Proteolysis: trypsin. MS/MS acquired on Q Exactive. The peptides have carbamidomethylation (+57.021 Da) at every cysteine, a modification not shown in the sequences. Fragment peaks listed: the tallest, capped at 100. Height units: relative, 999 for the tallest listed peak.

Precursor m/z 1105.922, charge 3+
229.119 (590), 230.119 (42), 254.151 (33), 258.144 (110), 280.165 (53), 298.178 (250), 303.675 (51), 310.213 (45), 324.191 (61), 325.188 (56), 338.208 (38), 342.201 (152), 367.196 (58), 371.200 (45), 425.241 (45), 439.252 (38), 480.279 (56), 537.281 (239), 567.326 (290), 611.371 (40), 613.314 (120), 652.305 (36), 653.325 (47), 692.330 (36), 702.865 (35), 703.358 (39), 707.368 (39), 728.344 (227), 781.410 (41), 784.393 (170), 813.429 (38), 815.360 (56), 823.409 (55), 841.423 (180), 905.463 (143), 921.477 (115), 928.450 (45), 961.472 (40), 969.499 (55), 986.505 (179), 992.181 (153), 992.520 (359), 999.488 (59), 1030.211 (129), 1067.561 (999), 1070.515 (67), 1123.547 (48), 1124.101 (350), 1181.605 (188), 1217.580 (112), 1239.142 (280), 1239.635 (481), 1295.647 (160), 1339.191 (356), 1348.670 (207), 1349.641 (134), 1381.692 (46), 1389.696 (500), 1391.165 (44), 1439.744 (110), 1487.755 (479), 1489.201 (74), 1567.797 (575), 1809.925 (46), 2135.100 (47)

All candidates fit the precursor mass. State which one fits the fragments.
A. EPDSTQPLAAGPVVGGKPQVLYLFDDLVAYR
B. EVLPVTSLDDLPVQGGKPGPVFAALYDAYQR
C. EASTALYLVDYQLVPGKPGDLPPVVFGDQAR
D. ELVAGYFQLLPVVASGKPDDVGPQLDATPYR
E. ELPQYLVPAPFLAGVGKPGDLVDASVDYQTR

Choice B, EVLPVTSLDDLPVQGGKPGPVFAALYDAYQR.

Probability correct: 0.99
Peak assignments: b2 = 229.119; int GPV = 254.151; int PVT-18 = 280.165; int PVT = 298.178; int VLP = 310.213; b3-18 = 324.191; int PVQ = 325.188; b3 = 342.201; int QGGK = 371.200; int DLPV = 425.241; b4 = 439.252; y4 = 537.281; int PVQGGK = 567.326; int PVTSLD = 613.314; y5 = 652.305; y12^2 = 707.368; y14^2 = 784.393; y6 = 815.360; y17^2 = 905.463; y7 = 928.450; y18^2 = 969.499; y28^3 = 992.181; y28^3 iso1 = 992.520; y8 = 999.488; y20^2 = 1067.561; y9 = 1070.515; y21^2 = 1124.101; y22^2 = 1181.605; y10 = 1217.580; y23^2 = 1239.142; y23^2 iso1 = 1239.635; y24^2 = 1295.647; y25^2 = 1339.191; b27-17^2 = 1381.692; y26^2 = 1389.696; y28^2 = 1487.755; y14 = 1567.797; y17 = 1809.925